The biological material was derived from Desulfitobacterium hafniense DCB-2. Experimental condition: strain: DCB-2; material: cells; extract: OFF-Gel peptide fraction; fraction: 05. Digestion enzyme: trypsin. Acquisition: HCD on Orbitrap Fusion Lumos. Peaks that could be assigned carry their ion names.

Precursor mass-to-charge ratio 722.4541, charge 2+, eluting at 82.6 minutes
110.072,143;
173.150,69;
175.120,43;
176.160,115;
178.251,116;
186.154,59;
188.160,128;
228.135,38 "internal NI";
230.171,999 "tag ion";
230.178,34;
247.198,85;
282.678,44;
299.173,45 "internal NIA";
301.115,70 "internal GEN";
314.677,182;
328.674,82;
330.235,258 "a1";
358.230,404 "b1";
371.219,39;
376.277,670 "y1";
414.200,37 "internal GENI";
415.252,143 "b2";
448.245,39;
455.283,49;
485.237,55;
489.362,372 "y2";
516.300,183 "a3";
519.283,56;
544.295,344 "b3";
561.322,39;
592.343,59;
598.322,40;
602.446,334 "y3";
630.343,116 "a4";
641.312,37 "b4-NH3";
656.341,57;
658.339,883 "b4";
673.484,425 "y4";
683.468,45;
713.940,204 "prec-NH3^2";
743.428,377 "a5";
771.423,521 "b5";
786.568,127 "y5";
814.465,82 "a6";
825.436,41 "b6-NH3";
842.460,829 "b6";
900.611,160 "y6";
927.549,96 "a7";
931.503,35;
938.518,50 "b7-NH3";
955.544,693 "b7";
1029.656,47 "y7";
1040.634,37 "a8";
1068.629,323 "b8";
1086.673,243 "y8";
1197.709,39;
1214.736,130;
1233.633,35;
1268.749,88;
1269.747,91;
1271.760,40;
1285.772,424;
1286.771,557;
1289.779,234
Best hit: [+229.1629]-QGENIALIK[+229.1629]
Chance of being right: 99%
Monoisotopic mass: 1442.8863 Da
Mass error: +5.1 ppm
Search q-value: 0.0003